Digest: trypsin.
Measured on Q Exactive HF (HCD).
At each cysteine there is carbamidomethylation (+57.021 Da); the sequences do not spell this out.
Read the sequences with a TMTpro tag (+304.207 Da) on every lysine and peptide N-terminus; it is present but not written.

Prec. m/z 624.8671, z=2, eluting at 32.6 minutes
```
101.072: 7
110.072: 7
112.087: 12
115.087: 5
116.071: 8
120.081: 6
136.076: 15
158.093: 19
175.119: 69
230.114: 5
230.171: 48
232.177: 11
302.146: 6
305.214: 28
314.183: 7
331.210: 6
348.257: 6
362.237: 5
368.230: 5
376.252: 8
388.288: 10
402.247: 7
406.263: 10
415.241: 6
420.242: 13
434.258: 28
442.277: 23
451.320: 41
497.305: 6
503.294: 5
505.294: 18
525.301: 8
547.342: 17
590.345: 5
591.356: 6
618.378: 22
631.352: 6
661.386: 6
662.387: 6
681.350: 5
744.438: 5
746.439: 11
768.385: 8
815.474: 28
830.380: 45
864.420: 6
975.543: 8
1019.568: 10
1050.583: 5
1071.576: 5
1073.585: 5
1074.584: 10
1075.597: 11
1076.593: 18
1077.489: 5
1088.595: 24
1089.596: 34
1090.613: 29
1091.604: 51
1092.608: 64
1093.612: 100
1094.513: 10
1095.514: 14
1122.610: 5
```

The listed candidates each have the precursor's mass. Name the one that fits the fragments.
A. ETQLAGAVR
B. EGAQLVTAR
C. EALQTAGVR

Candidate C, EALQTAGVR. Match counts for b and y ions: 5 for A, 3 for B and 12 for C.

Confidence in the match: firm
Peak labels:
ion	m/z
Q immonium	101.072
R-17 immonium	112.087
y1-17	158.093
y1	175.119
int. TAG	230.114
cleaved tag	305.214
y3-17	314.183
y3	331.210
y4	402.247
a1	406.263
b1	434.258
y5	503.294
b2	505.294
b3	618.378
y6	631.352
y7	744.438
b4	746.439
y8	815.474
b7	975.543